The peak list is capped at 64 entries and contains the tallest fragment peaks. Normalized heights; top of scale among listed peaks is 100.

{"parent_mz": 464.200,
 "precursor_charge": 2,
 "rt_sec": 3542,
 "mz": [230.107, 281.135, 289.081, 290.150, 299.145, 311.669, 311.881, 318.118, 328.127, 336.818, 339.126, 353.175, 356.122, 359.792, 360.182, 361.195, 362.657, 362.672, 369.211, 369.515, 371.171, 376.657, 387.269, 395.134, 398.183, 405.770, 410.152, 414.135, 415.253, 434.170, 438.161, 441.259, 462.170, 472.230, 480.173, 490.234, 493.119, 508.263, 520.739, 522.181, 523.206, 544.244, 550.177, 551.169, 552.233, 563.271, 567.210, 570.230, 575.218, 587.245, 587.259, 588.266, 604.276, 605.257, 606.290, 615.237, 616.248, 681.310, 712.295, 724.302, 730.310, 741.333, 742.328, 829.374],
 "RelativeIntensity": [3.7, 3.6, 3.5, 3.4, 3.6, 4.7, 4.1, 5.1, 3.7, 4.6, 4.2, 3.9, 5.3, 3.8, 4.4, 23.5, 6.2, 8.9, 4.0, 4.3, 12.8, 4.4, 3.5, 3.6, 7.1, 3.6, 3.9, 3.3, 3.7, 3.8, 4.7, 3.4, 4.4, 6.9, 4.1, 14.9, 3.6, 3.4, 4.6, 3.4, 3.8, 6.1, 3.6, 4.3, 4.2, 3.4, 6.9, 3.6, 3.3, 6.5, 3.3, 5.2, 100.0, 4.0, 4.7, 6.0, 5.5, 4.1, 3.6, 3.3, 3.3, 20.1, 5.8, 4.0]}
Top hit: DAHNEWR, strong, 95%
PTMs: none | Formula: C39H54N14O13 | Theoretical neutral mass: 926.3995 Da | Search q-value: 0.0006 | Order not fixed by the main ion series: D1-A2, W6-R7
Annotated peaks: 361.195 -> y2, 362.657 -> y5-NH3^2, 371.171 -> y5^2, 472.230 -> y3-H2O, 490.234 -> y3, 550.177 -> b5-NH3, 567.210 -> b5, 587.245 -> y4-NH3, 604.276 -> y4, 724.302 -> y5-NH3, 741.333 -> y5

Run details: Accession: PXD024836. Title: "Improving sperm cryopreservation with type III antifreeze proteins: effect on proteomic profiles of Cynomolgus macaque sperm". Recorded for this sample: organism: Macaca fascicularis; material: sperm. Protease: trypsin. Which instrument? timsTOF Pro.